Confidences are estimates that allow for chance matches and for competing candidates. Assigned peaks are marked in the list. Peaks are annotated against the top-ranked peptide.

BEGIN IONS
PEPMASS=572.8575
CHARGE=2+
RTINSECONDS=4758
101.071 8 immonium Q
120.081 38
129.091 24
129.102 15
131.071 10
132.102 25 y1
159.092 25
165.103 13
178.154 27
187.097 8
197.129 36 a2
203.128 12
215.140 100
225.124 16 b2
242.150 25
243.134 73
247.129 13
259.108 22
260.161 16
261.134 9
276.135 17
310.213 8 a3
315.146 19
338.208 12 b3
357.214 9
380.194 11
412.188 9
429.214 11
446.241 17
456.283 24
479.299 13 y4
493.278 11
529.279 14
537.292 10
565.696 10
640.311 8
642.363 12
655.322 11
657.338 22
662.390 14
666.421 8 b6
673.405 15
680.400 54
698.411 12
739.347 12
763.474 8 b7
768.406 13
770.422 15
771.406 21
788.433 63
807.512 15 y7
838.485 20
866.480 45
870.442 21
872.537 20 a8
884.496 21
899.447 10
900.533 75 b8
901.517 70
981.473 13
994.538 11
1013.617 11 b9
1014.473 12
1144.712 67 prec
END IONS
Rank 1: [Gln->pyro-Glu]-QLISKIPHIL (very high, 99%)
Monoisotopic mass: 1143.7016 Da
Error: -1.0 ppm
Bonds covered: 6 of 9
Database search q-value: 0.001
Protein's organism: Homo sapiens
Measured neutral mass: 1143.700 Da
Order not fixed by the main ion series: Q1-L2, S4-I6
Likely also present: FQLEHIMDL (2+, m/z 573.29): y2 247.129, b2 276.135, b5 655.322, b6 768.406, y7 870.442, b7 899.447, b8 1014.473

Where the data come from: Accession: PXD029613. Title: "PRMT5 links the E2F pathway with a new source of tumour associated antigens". The sample analysed here came from Homo sapiens. Sample details: strain: HCT116; material: colon cancer cells. These peptides were analyzed without prior protease digestion. Data were collected on Orbitrap Fusion Lumos.